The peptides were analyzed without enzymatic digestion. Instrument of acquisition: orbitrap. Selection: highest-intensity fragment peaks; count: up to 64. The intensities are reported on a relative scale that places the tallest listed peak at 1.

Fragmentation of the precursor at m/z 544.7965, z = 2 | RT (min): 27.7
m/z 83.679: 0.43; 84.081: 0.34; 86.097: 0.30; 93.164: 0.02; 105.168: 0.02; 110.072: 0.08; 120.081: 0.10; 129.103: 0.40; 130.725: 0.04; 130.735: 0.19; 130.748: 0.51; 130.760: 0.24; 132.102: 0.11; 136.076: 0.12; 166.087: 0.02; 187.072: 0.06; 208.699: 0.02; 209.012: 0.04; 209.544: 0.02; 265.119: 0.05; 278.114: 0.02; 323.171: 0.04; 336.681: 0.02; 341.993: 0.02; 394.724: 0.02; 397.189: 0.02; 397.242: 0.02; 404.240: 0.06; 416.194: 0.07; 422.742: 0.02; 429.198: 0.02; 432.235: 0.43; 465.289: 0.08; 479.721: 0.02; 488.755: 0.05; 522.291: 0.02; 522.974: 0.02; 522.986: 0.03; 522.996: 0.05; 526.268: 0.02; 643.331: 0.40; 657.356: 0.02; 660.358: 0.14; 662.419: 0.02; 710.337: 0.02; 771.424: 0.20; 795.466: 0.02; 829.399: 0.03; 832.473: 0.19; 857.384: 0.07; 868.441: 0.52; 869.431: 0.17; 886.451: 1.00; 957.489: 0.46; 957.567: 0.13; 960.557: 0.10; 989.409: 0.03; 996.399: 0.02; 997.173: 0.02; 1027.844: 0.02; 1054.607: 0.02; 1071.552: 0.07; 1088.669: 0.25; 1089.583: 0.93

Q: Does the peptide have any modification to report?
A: No modifications to list.

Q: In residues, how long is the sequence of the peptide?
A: It contains 9 residues.

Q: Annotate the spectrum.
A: 132.102 y_1 +L; 657.356 y_6; 432.235 b_3 +RQF; 643.331 b_5 +PN; 771.424 b_6 +K; 886.451 b_7 +D; 957.489 b_8 +A; 868.441 b_7-H2O; 869.431 b_7-NH3; 404.240 a_3; 187.072 int DA; 84.081 immonium K-NH3; 86.097 immonium L/I; 120.081 immonium F

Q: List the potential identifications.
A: RQFPNKDAL
Certainty: 99%
Lower-ranked matches: -

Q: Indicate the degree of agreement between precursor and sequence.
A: Error +0.9 ppm vs. calculated m/z 544.7960.